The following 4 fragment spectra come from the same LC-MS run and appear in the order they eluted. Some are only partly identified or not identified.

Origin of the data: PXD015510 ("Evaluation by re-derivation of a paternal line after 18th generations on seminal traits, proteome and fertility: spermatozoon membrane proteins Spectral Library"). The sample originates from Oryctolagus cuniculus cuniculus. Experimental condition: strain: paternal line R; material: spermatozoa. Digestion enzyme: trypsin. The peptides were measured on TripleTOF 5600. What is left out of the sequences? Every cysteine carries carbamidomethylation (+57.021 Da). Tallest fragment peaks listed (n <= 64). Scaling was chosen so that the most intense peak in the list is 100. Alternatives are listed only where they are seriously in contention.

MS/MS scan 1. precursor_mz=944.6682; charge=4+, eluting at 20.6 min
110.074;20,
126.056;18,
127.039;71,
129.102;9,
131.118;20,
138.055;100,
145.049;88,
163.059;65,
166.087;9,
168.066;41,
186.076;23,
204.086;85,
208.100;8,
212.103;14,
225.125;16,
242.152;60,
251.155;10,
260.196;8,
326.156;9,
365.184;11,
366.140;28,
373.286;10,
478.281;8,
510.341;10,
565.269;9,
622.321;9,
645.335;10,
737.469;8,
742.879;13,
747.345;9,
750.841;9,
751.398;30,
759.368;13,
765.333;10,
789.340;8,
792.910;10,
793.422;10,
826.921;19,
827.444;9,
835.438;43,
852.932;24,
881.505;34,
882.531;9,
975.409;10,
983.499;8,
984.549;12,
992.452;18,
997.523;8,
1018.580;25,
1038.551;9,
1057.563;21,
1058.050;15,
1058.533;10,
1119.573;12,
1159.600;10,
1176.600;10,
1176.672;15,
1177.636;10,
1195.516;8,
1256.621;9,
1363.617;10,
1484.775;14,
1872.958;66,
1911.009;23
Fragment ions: y2 260.196 | y3 373.286 | y4 510.341 | y6 737.469 | y8 881.505 | y9 1018.580 | y14²⁺ 751.398 | y16²⁺ 835.438 | b2 242.152 | y1-H2O 129.102 | y11-NH3 1159.600 | y14-NH3 1484.775 | y14-NH3²⁺ 742.879 | y16-NH3²⁺ 826.921 | b2-NH3 225.125 | HexNAc fragment oxonium 138.055 | HexNAc-2H2O oxonium 168.066 | HexNAc-H2O oxonium 186.076 | HexNAc oxonium 204.086 | HexHexNAc oxonium 366.140 | Y1²⁺ 1057.563 | Y0 1911.009 | internal PN 212.103 | internal LNHL 478.281
Likeliest peptide: IQPAPNN[+1864.6342]GTHGSLNHLLK (prob. 0.90)
Error: -0.7 ppm
Matched intensity: 48%
Measured neutral mass: 3774.644 Da

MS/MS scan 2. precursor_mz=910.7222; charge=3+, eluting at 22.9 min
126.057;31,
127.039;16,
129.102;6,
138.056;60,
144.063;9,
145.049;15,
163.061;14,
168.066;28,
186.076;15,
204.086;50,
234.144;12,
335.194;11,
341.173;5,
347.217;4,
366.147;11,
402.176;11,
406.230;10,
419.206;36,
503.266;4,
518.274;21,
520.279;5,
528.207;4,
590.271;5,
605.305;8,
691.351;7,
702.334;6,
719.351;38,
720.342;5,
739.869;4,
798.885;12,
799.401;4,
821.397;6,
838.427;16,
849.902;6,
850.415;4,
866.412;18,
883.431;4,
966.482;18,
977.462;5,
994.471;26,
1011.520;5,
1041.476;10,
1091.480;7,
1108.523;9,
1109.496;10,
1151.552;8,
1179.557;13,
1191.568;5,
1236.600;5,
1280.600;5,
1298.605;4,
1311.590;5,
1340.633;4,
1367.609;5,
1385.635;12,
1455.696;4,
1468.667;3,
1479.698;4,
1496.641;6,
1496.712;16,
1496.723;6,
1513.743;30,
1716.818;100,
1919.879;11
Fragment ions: y2 234.144 | y3 335.194 | y4 406.230 | y5 520.279 | b3 419.206 | b4 518.274 | b5 605.305 | b6 719.351 | b7 866.412 | b8 994.471 | b9 1108.523 | b10 1179.557 | b10²⁺ 590.271 | b11 1280.600 | b12 1367.609 | y1-H2O 129.102 | y12-NH3 1340.633 | b3-NH3 402.176 | b6-NH3 702.334 | b8-NH3 977.462 | b9-NH3 1091.480 | a6 691.351 | a8 966.482 | HexNAc fragment oxonium 138.056 | HexNAc fragment oxonium 144.063 | HexNAc-2H2O oxonium 168.066 | HexNAc-H2O oxonium 186.076 | HexNAc oxonium 204.086 | HexHexNAc oxonium 366.147 | Y3²⁺ 1041.476 | Y0 1513.743 | Y1 1716.818 | Y2 1919.879
Likeliest peptide: RFDVSNFQN[+1216.4229]ATSK (prob. 0.90)
Error: -3.7 ppm
Matched intensity: 71%
Measured neutral mass: 2729.145 Da

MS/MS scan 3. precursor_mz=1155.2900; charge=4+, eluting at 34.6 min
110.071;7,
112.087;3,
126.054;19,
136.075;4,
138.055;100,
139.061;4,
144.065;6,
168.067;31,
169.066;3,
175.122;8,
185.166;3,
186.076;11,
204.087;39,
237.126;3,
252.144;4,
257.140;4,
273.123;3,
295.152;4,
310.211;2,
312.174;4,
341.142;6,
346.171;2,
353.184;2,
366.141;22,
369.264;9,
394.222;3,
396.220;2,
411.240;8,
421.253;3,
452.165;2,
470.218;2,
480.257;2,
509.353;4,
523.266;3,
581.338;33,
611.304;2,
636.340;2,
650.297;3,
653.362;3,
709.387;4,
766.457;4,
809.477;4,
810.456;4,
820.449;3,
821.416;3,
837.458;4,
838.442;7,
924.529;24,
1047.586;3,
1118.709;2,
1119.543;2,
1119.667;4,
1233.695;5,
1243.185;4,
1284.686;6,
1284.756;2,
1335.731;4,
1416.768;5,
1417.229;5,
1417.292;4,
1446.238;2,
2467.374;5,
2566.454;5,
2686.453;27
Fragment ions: y1 175.122 | y2 312.174 | y3 411.240 | y5 653.362 | y6 766.457 | y8 924.529 | b3 369.264 | b5 581.338 | b6 709.387 | b7 837.458 | b9 1047.586 | y2-NH3 295.152 | y3-NH3 394.222 | y4-NH3 523.266 | y5-NH3 636.340 | a2 185.166 | HexNAc fragment oxonium 138.055 | HexNAc fragment oxonium 144.065 | HexNAc-2H2O oxonium 168.067 | HexNAc-H2O oxonium 186.076 | HexNAc oxonium 204.087 | HexHexNAc oxonium 366.141 | Y1+Fuc²⁺ 1416.768 | Y1 2686.453 | internal PIV 310.211 | internal PDQ 341.142 | imm H 110.071 | imm R-NH3 112.087
Likeliest peptide: VLRPDQQPIVLAN[+2133.7717]DSAILEVHR picked at isotope +1 (prob. 0.90)
Matched intensity: 73%
Measured neutral mass: 4617.131 Da (M+1 peak)

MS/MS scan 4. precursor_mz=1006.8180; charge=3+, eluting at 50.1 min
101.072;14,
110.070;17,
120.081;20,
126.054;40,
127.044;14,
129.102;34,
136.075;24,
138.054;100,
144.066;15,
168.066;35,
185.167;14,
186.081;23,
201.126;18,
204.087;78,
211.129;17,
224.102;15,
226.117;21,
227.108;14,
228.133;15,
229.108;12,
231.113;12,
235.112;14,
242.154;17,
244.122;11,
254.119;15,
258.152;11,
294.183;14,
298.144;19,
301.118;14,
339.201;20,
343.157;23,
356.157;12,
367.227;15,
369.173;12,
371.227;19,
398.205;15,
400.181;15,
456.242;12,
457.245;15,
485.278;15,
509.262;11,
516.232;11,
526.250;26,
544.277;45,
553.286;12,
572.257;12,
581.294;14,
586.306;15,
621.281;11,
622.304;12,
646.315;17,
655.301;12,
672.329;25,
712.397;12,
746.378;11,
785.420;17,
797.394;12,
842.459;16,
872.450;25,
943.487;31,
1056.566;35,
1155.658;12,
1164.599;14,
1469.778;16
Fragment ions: no ion series assigned
Likeliest peptide: unknown
Measured neutral mass: 3017.432 Da